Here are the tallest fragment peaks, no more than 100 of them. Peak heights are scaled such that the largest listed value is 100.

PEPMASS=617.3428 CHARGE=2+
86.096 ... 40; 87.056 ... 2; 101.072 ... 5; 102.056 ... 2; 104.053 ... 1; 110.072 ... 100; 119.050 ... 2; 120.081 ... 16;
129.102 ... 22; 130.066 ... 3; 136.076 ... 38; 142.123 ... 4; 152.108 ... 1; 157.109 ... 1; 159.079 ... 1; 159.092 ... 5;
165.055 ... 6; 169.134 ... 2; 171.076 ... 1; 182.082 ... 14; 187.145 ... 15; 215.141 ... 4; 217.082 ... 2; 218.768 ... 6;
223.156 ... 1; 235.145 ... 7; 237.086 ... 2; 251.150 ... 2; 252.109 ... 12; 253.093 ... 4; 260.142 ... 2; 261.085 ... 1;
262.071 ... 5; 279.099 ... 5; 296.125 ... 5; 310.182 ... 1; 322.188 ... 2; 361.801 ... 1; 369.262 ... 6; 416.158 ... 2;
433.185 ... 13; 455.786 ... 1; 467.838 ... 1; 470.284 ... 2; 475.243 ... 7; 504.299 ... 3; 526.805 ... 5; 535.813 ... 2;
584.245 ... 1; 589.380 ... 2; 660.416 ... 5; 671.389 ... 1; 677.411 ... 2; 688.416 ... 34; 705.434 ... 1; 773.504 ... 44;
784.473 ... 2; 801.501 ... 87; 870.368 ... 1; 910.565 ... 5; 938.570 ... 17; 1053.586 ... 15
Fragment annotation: 182.082 is y1 +Y | 296.125 is y2 +N | 433.185 is y3 +H | 504.299 is b4 | 688.416 is b6 +LA | 801.501 is b7 +L | 938.570 is b8 +H | 526.805 is b9++ +N | 279.099 is y2-NH3 | 416.158 is y3-NH3 | 671.389 is b6-NH3 | 784.473 is b7-NH3 | 773.504 is a7 | 910.565 is a8 | 223.156 is internal LH-CO | 251.150 is internal LH | 252.109 is internal HN | 322.188 is internal ALH | 86.096 is immonium L/I | 87.056 is immonium N | 110.072 is immonium H | 120.081 is immonium F | 136.076 is immonium Y
Rank 1: RVTFLALHNY (prob. 99%)
Mods: none; Elemental formula: C58H88N16O14; Share of listed intensity explained: 75%; Precursor neutral mass: 1232.671 Da; Stretches of unproven order: R1-F4, L5-A6

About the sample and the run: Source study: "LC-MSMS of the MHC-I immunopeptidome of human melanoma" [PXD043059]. Sample from Homo sapiens. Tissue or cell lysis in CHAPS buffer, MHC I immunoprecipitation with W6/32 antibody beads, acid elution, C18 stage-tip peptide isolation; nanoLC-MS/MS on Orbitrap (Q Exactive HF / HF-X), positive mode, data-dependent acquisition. Recorded for this sample: extract: MHC class I immunoprecipitated peptides. The peptides under study were measured in the absence of a protease digestion step.